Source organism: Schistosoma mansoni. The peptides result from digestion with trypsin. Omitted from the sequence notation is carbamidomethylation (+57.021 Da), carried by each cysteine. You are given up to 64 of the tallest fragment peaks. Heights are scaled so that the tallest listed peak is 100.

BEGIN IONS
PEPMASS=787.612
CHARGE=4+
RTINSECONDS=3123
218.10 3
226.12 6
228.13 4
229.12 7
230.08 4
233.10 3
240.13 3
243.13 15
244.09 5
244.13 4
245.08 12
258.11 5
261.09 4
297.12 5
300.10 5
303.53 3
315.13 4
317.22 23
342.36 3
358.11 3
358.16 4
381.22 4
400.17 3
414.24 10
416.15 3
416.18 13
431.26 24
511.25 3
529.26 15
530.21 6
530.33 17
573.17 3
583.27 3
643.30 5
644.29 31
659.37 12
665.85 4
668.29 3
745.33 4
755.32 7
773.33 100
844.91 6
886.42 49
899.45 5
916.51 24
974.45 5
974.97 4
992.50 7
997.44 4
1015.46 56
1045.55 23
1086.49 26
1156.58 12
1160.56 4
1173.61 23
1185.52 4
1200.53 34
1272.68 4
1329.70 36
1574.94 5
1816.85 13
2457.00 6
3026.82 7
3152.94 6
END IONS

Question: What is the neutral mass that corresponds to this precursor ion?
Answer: 3146.419 Da. Working: subtract the proton mass 1.00728 from the m/z, then multiply by 4.

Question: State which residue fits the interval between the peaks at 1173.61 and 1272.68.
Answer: That is a gap of 99.07, so it matches valine (V) (residue mass 99.07).

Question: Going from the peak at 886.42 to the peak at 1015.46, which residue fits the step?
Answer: A residue mass of 129.04, that of glutamate (E), matches the observed gap of 129.04.

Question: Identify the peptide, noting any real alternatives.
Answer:
  DKGDLDELEANMEDNEGVQEKEEVNLGK (secure, 99%)

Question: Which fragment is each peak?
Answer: y3 at 317.22; y4 at 431.26; y5 at 530.33; y6 at 659.37; y8 at 916.51; y9 at 1045.55; y10 at 1173.61; y11 at 1272.68; y12 at 1329.70; y16 at 1816.85; y17^2+ at 974.45; b2 at 244.13; b4 at 416.18; b5 at 529.26; b6 at 644.29; b7 at 773.33; b8 at 886.42; b9 at 1015.46; b10 at 1086.49; b11 at 1200.53; y4-17 at 414.24; y10-17 at 1156.58; b2-18 at 226.12; b5-18 at 511.25; b7-18 at 755.32; b9-18 at 997.44; a7 at 745.33; int(VQ) at 228.13; int(DL) at 229.12; int(DN) at 230.08; int(ME-28) at 233.10; int(EL) at 243.13; int(NE) at 244.09; int(DE) at 245.08; int(QE) at 258.11; int(ME) at 261.09; int(EAN-18) at 297.12; int(EAN) at 315.13; int(LDE) at 358.16

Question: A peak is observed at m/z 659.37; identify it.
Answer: m/z 659.37, ion y6, the last 6 residues (EVNLGK), charge 1+.

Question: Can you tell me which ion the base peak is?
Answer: m/z 773.33 corresponds to b7, i.e. the first 7 residues (DKGDLDE), charge 1+.

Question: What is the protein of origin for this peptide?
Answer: Synaptotagmin (A0A3Q0KTW8), residues 114 to 141 (shared; other genes: 1).